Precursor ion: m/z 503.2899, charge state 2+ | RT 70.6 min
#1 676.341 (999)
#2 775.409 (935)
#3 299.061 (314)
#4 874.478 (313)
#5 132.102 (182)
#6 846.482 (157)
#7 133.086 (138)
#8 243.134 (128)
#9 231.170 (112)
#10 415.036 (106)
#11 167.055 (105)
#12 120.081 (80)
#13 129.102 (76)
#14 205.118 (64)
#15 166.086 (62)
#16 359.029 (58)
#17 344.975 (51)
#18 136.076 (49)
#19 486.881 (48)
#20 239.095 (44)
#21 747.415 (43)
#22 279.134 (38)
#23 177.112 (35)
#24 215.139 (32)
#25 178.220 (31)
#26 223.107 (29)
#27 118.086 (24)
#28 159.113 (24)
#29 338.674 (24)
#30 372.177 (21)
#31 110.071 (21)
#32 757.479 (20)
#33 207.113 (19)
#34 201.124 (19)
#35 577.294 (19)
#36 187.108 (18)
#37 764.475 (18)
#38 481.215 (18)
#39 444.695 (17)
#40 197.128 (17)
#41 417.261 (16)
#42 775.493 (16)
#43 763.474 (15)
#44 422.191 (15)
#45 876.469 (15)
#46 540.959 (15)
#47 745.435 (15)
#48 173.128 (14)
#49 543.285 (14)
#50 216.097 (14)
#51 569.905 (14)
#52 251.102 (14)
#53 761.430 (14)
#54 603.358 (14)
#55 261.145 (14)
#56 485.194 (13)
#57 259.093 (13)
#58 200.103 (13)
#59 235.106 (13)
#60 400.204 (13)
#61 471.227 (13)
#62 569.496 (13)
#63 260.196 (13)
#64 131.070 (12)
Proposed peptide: RLFSGDVVL [99%]
Mods: none | Chemical formula: C46H76N12O13 | Error: -0.2 ppm | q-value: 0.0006 | Residues the ladder does not order: R1-F3, S4-D6
Explained peaks:
676.341  b6
775.409  b7
874.478  b8
132.102  y1
846.482  a8
231.170  y2
120.081  immonium F
747.415  a7
338.674  b6++
207.113  internal-FS-CO
417.261  b3
235.106  internal-FS

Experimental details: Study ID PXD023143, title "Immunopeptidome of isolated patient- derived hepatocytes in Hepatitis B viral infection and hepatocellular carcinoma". This sample is of Homo sapiens origin. Sample details: extract: HLA-I bound peptides (immunoprecipitation). No protease digestion was performed before the peptides were measured. Setup: Orbitrap Fusion Lumos, HCD.